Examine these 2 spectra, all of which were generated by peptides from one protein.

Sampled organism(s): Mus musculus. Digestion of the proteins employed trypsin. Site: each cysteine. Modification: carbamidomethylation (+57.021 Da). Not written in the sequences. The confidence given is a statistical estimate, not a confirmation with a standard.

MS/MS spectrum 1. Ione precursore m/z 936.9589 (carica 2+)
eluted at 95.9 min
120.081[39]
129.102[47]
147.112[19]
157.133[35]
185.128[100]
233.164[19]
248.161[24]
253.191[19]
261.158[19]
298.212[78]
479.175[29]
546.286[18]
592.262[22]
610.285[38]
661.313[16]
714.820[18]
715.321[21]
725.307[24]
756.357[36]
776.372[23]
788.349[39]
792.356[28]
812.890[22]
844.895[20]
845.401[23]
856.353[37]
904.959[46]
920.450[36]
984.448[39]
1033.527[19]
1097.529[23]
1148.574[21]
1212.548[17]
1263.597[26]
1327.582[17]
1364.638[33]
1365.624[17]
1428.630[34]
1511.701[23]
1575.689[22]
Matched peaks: 147.112 y1, 248.161 y2, 610.285 y5, 725.307 y6, 856.353 y7, 984.448 y8, 1097.529 y9, 1212.548 y10, 1327.582 y11, 1428.630 y12, 714.820 y12++, 1575.689 y13, 788.349 y13++, 844.895 y14++, 185.128 b2, 298.212 b3, 776.372 b7, 129.102 y1-H2O, 546.286 y5-CH4SO, 661.313 y6-CH4SO, 792.356 y7-CH4SO, 920.450 y8-CH4SO, 1033.527 y9-CH4SO, 1364.638 y12-CH4SO, 1511.701 y13-CH4SO, 756.357 y13-CH4SO++, 157.133 a2, 904.959 prec-CH4SO++, 233.164 internal IF-CO, 261.158 internal IF, 479.175 internal FTDD, 120.081 immonium F, 715.321 y12++ 13C, 845.401 y14++ 13C
Peptide candidates:
1. LAIFTDDIKMDSQM[Oxidation]TK (prob. 99%)

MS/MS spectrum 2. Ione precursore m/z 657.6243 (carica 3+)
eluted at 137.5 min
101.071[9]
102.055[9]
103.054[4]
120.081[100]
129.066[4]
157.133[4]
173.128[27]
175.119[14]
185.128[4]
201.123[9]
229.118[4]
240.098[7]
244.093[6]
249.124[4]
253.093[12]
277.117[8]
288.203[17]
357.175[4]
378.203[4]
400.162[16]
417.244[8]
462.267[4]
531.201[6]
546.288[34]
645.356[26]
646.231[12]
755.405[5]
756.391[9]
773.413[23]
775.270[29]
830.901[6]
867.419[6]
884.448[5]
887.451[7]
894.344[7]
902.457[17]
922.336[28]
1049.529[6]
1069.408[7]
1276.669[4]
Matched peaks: 175.119 y1, 288.203 y2, 417.244 y3, 546.288 y4, 645.356 y5, 773.413 y6, 902.457 y7, 1049.529 y8, 253.093 b2, 400.162 b3, 531.201 b4, 646.231 b5, 775.270 b6, 922.336 b7, 1069.408 b8, 755.405 y6-H2O, 756.391 y6-NH3, 378.203 y6-H2O++, 884.448 y7-H2O, 894.344 a7, 201.123 internal VE-CO, 229.118 internal VE, 249.124 internal EF-CO, 277.117 internal EF, 357.175 internal EQV, 101.071 immonium Q, 102.055 immonium E, 120.081 immonium F
Peptide candidates:
1. DHFMDEFFEQVEEIR (prob. 99%)

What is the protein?
Syntaxin-1B (Stx1b, P61264).

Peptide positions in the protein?
DHFMDEFFEQVEEIR (26-40), LAIFTDDIKMDSQMTK (173-188).

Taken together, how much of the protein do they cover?
11%, that is 31 of 288 residues.